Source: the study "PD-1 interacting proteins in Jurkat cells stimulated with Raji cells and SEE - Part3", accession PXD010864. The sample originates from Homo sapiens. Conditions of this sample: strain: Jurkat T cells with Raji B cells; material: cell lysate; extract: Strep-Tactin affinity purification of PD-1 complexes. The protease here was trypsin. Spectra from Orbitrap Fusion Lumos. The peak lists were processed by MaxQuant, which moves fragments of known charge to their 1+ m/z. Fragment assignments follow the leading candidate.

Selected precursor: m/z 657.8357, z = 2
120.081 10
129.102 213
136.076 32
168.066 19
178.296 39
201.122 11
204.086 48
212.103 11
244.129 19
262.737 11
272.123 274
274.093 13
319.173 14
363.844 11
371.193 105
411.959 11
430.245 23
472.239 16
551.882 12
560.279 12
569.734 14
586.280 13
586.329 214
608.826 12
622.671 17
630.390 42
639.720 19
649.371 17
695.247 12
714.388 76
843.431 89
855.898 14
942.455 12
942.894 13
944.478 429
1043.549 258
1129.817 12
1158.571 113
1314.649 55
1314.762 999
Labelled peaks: y3 at 319.173, y6 at 586.329, y7 at 714.388, y8 at 843.431, y9 at 944.478, y10 at 1043.549, y11 at 1158.571, b2 at 272.123, b3 at 371.193, b4 at 472.239, a1 at 129.102, a2 at 244.129, VT internal at 201.122
Putative IDs: {"(cam)-VDVTEQPGLSGR": "strong, 85%"}
Chemical formula: C54H91N17O21
Precursor error: -0.5 ppm
Bonds covered: 7 of 11
Protein: Thioredoxin-related transmembrane protein 1 (TMX1, Q9H3N1)
Location: 83-94
Species: Homo sapiens